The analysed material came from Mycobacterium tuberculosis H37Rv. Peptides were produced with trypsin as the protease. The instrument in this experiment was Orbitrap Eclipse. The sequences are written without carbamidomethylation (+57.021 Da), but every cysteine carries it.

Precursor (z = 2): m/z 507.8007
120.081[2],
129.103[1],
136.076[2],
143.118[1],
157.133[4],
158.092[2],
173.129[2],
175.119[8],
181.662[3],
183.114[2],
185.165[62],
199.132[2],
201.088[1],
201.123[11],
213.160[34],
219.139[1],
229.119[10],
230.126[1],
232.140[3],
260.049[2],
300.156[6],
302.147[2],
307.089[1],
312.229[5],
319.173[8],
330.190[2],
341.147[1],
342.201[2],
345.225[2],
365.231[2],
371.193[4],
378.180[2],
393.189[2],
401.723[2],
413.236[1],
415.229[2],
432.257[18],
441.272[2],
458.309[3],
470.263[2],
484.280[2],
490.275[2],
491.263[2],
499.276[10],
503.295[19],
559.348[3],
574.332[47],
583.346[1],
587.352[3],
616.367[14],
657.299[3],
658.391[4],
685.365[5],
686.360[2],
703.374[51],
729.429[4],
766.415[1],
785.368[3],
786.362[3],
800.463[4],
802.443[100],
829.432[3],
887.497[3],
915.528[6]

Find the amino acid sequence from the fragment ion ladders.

Neutral precursor mass: 1013.587 Da, from m/z 507.8007 at charge 2+.

Reading from the C-terminal end, the y series starts at water plus a proton (19.018):
y1 175.119: +156.101 = R
y2 232.140: +57.021 = G
y3 319.173: +87.033 = S
y4 432.257: +113.084 = L/I
y5 503.295: +71.038 = A
y6 574.332: +71.037 = A
y7 703.374: +129.042 = E
y8 802.443: +99.069 = V
y9 915.528: +113.085 = L/I
How far from the last y ion to MH+? 99.07 = V

b ladder, starting at 1.007 for a proton, read from the N-terminus:
b2 213.160: +212.153 = a gap that fits L/I + V (order open)
b3 312.229: +99.069 = V
b4 441.272: +129.043 = E
b6 583.346: +142.074 = possibly A + A

The peptide matched here is VIVEAAISGR; its mass is calculated as 1013.587 Da. Telling L from I takes more than these masses.

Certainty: near certain
Assigned peaks:
| m/z | ion |
|---|---|
| 158.092 | y1-NH3 |
| 173.129 | int IS-CO |
| 175.119 | y1 |
| 183.114 | int IS-H2O |
| 185.165 | a2 |
| 201.088 | int EA |
| 201.123 | int IS |
| 213.160 | b2 |
| 229.119 | int VE |
| 232.140 | y2 |
| 300.156 | int VEA |
| 302.147 | y3-NH3 |
| 312.229 | b3 |
| 319.173 | y3 |
| 342.201 | int IVE |
| 371.193 | int VEAA |
| 401.723 | y8++ |
| 415.229 | y4-NH3 |
| 432.257 | y4 |
| 441.272 | b4 |
| 503.295 | y5 |
| 574.332 | y6 |
| 583.346 | b6 |
| 685.365 | y7-H2O |
| 703.374 | y7 |
| 802.443 | y8 |
| 915.528 | y9 |